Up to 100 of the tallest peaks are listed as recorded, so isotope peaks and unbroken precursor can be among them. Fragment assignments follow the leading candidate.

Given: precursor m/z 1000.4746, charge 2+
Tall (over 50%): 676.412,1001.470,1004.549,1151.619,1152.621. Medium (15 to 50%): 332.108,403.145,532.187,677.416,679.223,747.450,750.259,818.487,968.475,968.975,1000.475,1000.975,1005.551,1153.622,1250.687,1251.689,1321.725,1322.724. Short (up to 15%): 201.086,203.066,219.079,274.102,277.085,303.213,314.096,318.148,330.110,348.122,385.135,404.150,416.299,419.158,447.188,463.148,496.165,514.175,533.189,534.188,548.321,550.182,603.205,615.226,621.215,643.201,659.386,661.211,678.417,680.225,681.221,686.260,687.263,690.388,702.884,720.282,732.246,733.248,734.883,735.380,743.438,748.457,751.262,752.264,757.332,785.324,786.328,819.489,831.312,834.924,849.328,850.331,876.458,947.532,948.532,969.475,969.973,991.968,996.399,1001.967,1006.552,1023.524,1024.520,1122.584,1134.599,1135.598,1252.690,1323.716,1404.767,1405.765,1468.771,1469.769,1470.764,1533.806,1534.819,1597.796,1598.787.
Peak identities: 303.213 y2, 416.299 y3, 676.412 y5, 747.450 y6, 818.487 y7, 947.532 y8, 1004.549 y9, 1151.619 y10, 1250.687 y11, 1321.725 y12, 1468.771 y13, 734.883 y13²⁺, 1597.796 y14, 834.924 y15²⁺, 332.108 b3, 403.145 b4, 532.187 b5, 679.223 b6, 750.259 b7, 849.328 b8, 996.399 b9, 659.386 y5-NH3, 1134.599 y10-NH3, 1404.767 y13-CH4SO, 702.884 y13-CH4SO²⁺, 1533.806 y14-CH4SO, 314.096 b3-H2O, 385.135 b4-H2O, 514.175 b5-H2O, 615.226 b6-CH4SO, 661.211 b6-H2O, 686.260 b7-CH4SO, 732.246 b7-H2O, 831.312 b8-H2O, 968.475 p-CH4SO²⁺, 991.968 p-NH3²⁺, 1000.475 p²⁺, 201.086 int. AE, 203.066 int. SD, 219.079 int. M[Oxidation]A, 274.102 int. SDA, 277.085 int. EM[Oxidation], 318.148 int. M[Oxidation]AV, 330.110 int. AEM[Oxidation]-H2O, 348.122 int. AEM[Oxidation], 419.158 int. AEM[Oxidation]A, 447.188 int. EM[Oxidation]AV, 463.148 int. DAEM[Oxidation], 404.150 b4 isotope, 533.189 b5 isotope, 534.188 b5 2nd isotope, 677.416 y5 isotope, 678.417 y5 2nd isotope, 680.225 b6 isotope, 687.263 b7-CH4SO isotope, 733.248 b7-H2O isotope, 735.380 y13²⁺ isotope, 748.457 y6 isotope, 751.262 b7 isotope, 752.264 b7 2nd isotope, 819.489 y7 isotope, 850.331 b8 isotope, 948.532 y8 isotope, 968.975 p-CH4SO²⁺ isotope, 969.475 p-CH4SO²⁺ 2nd isotope, 969.973 p-CH4SO²⁺ 3rd isotope, 1000.975 p²⁺ isotope, 1001.470 p²⁺ 2nd isotope, 1001.967 p²⁺ 3rd isotope, 1005.551 y9 isotope, 1006.552 y9 2nd isotope, 1135.598 y10-NH3 isotope, 1152.621 y10 isotope, 1153.622 y10 2nd isotope, 1251.689 y11 isotope, 1252.690 y11 2nd isotope, 1322.724 y12 isotope, 1323.716 y12 2nd isotope, 1405.765 y13-CH4SO isotope, 1469.769 y13 isotope, 1470.764 y13 2nd isotope, 1534.819 y14-CH4SO isotope, 1598.787 y14 isotope
Ranking:
#1 [Acetyl]-SSDAEM[Oxidation]AVFGEAAPYLRK, 0.99
Calculated monoisotopic mass: 1998.9357 Da
Mass error: -0.5 ppm
Share of listed intensity explained: 94%
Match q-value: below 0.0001
Measured neutral mass: 1998.935 Da
Order taken from the database: S1-D3, P14-Y15, R17-K18

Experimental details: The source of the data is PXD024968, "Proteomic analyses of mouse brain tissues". Organism of origin: Mus musculus. enzyme=trypsin. Note that the data were acquired on Q Exactive HF with HCD fragmentation.